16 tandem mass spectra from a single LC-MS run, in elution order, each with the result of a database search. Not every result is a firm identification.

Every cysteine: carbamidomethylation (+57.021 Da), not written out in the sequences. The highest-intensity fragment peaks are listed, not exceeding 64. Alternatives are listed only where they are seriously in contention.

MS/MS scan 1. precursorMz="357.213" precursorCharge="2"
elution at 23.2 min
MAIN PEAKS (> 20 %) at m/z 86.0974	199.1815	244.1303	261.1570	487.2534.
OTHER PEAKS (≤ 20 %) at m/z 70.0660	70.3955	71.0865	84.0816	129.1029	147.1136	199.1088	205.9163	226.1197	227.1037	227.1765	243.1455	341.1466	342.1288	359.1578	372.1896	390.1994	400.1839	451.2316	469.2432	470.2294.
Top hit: ILPGGEK [possible]
Fragment matches: immonium P (70.0660); immonium K-NH3 (84.0816); immonium L/I (86.0974); y1-H2O (129.1029); y1 (147.1136); a2 (199.1815); b2 (227.1765); y5²⁺ (244.1303); int(PGGE) (341.1466); y4-H2O (372.1896); y4 (390.1994); y5-H2O (469.2432); y5-NH3 (470.2294); y5 (487.2534)

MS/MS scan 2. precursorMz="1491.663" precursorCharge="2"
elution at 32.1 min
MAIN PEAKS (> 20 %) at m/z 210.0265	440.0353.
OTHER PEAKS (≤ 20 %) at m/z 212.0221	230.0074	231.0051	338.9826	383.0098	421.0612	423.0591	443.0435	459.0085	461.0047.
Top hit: no peptide assigned

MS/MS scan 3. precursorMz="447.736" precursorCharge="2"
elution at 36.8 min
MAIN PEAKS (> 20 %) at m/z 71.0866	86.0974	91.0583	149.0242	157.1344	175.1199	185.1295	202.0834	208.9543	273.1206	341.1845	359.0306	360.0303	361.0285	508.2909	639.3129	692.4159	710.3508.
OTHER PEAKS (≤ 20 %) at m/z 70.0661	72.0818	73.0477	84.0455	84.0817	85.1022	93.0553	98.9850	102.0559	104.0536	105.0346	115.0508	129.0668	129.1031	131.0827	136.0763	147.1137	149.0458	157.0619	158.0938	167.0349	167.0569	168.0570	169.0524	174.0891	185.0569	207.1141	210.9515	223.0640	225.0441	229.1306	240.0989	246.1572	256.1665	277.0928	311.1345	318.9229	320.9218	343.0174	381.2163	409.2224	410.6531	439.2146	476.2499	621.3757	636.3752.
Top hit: ALAYTAER [possible]
Fragment matches: immonium E-H2O (84.0455); immonium L/I (86.0974); immonium E (102.0559); immonium Y (136.0763); a2 (157.1344); y1-NH3 (158.0938); y1 (175.1199); b2 (185.1295); b3 (256.1665); y4 (476.2499); y5 (639.3129); y6 (710.3508)
Probable second peptide in the scan: SNAIVYAR (2+), giving b2 (202.0834); y2 (246.1572); b3 (273.1206); y3 (409.2224); y4 (508.2909); y5 (621.3757); y6 (692.4159)

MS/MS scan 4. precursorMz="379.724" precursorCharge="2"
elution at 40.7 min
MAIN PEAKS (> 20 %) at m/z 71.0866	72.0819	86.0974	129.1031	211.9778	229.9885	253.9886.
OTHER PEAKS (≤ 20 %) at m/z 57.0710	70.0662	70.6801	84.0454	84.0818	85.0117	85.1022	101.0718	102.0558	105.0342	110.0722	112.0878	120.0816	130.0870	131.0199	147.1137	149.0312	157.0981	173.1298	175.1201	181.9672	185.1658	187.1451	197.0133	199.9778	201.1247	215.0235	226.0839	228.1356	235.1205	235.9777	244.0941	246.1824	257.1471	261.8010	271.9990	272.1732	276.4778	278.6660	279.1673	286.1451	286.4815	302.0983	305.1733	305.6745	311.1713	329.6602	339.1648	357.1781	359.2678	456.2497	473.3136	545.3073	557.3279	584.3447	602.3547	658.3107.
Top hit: GVENIVK [likely]
Fragment matches: immonium V (72.0819); immonium E-H2O (84.0454); immonium K-NH3 (84.0818); immonium L/I (86.0974); immonium E (102.0558); a2 (129.1031); y1-NH3 (130.0870); y1 (147.1137); b2 (157.0981); y2 (246.1824); b3 (286.1451); int(ENI) (357.1781); y3 (359.2678); int(VENI) (456.2497); y4 (473.3136); y5-H2O (584.3447); y5 (602.3547)

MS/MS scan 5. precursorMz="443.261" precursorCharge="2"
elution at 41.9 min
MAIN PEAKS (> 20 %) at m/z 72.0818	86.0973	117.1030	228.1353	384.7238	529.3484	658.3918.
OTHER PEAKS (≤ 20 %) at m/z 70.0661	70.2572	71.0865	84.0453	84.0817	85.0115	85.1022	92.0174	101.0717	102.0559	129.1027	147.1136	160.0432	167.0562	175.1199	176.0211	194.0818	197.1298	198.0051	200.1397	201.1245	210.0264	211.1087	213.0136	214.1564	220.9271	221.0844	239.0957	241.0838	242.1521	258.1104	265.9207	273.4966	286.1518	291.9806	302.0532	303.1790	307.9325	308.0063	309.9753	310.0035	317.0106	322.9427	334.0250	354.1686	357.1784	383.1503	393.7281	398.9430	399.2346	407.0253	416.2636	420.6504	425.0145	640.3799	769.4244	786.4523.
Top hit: VQEILQR [probable]
Elemental formula: C38H68N12O12
Fragment matches: immonium V (72.0818); immonium E-H2O (84.0453); immonium L/I (86.0973); immonium Q (101.0717); immonium E (102.0559); y1 (175.1199); a2 (200.1397); b2-NH3 (211.1087); int(LQ-CO) (214.1564); b2 (228.1353); int(LQ) (242.1521); int(QE) (258.1104); y2-NH3 (286.1518); y2 (303.1790); b3 (357.1784); y6-H2O²⁺ (384.7238); y6²⁺ (393.7281); y3-NH3 (399.2346); y3 (416.2636); y4 (529.3484); y5-H2O (640.3799); y5 (658.3918); y6-NH3 (769.4244); y6 (786.4523)

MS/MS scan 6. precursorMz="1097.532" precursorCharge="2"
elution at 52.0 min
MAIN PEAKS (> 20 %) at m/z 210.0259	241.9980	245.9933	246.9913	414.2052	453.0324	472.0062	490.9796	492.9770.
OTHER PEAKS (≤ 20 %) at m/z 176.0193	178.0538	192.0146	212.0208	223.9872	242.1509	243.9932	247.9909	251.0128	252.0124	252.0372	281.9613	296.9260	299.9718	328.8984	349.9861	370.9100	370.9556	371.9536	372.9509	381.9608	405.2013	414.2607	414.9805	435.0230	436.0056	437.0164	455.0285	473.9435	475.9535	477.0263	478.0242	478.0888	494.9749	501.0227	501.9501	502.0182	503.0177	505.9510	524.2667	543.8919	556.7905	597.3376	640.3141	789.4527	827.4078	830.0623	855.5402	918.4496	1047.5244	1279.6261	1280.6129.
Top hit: no confident match

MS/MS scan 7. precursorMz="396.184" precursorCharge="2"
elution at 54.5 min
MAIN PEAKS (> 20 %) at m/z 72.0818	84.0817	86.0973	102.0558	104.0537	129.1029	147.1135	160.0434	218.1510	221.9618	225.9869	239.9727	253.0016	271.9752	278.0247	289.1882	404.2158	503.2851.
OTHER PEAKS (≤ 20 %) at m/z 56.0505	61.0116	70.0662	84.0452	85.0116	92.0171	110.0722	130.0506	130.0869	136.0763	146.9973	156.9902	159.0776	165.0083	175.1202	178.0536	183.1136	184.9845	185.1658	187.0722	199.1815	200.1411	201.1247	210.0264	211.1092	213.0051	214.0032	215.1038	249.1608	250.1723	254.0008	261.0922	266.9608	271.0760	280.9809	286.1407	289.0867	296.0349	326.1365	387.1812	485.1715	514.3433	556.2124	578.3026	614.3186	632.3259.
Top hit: no peptide assigned

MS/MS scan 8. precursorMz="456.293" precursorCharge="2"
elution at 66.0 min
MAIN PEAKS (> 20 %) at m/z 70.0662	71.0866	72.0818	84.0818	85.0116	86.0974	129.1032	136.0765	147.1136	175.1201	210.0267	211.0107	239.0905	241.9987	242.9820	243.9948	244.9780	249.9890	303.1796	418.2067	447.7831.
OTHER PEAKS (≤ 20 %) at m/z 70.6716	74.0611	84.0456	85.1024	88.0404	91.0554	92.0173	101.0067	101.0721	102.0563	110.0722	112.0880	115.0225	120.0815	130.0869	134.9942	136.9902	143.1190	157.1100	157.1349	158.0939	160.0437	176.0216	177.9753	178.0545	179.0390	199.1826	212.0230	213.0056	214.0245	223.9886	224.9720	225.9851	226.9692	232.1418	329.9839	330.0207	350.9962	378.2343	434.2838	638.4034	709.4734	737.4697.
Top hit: no peptide assigned

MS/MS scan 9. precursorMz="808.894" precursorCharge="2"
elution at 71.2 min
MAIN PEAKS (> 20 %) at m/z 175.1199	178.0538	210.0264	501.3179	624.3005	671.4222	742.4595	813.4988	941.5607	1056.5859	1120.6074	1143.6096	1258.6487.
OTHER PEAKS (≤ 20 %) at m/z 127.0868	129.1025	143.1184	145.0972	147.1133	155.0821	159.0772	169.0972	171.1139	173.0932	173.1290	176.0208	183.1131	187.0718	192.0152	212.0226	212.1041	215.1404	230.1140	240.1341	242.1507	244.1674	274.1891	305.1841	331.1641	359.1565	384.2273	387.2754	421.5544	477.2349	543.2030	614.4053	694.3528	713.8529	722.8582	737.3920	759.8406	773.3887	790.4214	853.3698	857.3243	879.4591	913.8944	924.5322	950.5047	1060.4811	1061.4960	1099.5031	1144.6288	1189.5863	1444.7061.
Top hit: no reliable match

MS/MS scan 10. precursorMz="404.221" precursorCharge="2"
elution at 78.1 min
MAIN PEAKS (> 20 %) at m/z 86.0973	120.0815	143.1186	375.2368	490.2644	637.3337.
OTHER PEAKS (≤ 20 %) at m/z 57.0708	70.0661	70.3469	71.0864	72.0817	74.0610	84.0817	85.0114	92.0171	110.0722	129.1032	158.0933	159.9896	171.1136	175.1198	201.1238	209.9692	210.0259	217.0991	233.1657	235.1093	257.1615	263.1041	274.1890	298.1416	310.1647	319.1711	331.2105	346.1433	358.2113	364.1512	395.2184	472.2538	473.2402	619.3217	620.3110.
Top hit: GLFDTVR [probable]
Elemental formula: C36H58N10O11
Fragment matches: immonium V (72.0817); immonium T (74.0610); immonium L/I (86.0973); immonium F (120.0815); a2 (143.1186); y1-NH3 (158.0933); b2 (171.1136); y1 (175.1198); int(TV) (201.1238); int(FD-CO) (235.1093); y2-NH3 (257.1615); int(FD) (263.1041); y2 (274.1890); y5-H2O²⁺ (310.1647); y5²⁺ (319.1711); int(FDT-H2O) (346.1433); y3-NH3 (358.2113); int(FDT) (364.1512); y3 (375.2368); parent-H2O²⁺ (395.2184); y4-H2O (472.2538); y4-NH3 (473.2402); y4 (490.2644); y5-H2O (619.3217); y5-NH3 (620.3110); y5 (637.3337)

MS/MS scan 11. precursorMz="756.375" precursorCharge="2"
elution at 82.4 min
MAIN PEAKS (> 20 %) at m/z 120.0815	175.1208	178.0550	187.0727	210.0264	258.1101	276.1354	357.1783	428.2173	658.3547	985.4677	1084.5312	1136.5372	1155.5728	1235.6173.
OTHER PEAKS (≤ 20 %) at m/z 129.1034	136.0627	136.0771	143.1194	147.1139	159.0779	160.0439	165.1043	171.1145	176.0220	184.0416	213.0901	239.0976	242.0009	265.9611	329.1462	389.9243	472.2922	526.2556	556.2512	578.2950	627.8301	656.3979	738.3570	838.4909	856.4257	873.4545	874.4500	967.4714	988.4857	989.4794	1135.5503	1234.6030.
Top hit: DAAVAVETAKDYMK [probable] or DAAVAVETAKDFM(ox)K [unlikely]
The fragments do not clearly separate these candidates.
Elemental formula: C65H106N16O23S
Fragment matches, taking the likeliest candidate: y1-H2O (129.1034); immonium Y (136.0771); int(AV-CO) (143.1194); y1 (147.1139); a2 (159.0779); int(AV) (171.1145); b2 (187.0727); b3 (258.1101); b4 (357.1783); b5 (428.2173); y4 (556.2512); y10²⁺ (578.2950); y11²⁺ (627.8301); y6-NH3 (738.3570); y7 (856.4257); y8-H2O (967.4714); y8 (985.4677); y9 (1084.5312); y10 (1155.5728); b12 (1234.6030)

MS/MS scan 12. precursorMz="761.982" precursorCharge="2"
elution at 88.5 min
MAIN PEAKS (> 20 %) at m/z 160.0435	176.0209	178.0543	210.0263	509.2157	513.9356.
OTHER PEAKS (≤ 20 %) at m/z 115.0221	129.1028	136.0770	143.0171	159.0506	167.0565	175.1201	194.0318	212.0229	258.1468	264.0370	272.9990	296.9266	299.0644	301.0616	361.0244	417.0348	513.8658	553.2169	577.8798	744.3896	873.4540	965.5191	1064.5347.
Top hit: not identified

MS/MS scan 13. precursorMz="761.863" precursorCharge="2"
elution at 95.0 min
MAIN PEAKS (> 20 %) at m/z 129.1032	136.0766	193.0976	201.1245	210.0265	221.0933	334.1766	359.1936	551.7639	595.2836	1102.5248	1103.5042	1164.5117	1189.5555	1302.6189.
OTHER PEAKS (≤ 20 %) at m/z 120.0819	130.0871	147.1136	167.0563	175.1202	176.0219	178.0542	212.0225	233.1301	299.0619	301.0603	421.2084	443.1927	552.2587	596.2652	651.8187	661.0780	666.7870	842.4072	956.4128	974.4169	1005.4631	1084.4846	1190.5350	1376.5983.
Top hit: no confident match

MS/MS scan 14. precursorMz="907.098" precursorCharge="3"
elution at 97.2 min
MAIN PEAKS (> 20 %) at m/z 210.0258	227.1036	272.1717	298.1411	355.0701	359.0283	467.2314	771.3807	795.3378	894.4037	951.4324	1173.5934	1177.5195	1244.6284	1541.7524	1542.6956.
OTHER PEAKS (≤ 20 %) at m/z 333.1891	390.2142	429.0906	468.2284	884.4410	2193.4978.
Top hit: none found

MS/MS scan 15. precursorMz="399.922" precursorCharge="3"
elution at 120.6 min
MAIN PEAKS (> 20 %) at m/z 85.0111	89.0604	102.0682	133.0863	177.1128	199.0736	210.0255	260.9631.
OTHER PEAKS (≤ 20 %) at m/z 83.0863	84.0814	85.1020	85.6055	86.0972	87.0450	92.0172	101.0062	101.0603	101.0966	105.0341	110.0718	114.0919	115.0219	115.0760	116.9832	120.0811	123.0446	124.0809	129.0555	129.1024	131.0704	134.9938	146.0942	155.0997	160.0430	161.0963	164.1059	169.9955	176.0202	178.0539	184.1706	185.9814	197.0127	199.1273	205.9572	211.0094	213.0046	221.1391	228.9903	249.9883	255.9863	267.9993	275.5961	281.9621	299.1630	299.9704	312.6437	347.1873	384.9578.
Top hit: unknown

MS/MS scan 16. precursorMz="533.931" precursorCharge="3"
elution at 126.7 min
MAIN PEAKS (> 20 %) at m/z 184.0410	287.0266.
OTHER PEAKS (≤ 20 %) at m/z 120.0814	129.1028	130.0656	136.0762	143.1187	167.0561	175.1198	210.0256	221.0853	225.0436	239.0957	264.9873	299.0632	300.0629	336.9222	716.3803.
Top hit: no peptide assigned

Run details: The proteins had been digested by trypsin. The experiment used Q Exactive as its mass spectrometer.